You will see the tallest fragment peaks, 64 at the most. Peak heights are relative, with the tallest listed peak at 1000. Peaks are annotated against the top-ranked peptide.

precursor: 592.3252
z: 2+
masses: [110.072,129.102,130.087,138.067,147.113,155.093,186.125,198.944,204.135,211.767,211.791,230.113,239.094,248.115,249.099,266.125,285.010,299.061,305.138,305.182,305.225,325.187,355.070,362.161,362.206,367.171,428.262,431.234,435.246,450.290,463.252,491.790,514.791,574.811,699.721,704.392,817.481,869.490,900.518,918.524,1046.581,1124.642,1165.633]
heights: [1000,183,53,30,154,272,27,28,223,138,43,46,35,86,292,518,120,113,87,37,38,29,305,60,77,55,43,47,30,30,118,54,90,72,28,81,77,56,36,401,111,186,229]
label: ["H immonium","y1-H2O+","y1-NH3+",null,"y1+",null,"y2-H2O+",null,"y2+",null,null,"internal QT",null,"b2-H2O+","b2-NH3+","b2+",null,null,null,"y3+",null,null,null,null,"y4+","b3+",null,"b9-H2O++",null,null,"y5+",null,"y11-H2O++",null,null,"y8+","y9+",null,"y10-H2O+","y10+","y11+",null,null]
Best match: HQTLLGATGTGK (99%)
Formula: C50H86N16O17; Share of listed intensity explained: 65%; Source protein: UvrABC system protein B (uvrB, P37954); Residues: 34-45; Precursor neutral mass: 1182.636 Da; Stretches of unproven order: L5-A7

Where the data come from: The sample analysed here came from Bacillus subtilis subsp. subtilis str. 168. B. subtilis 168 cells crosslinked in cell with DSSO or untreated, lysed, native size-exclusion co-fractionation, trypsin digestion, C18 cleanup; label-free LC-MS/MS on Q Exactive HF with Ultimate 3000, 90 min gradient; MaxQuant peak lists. Sample conditions: strain: 168. The protein sample was treated with trypsin for digestion.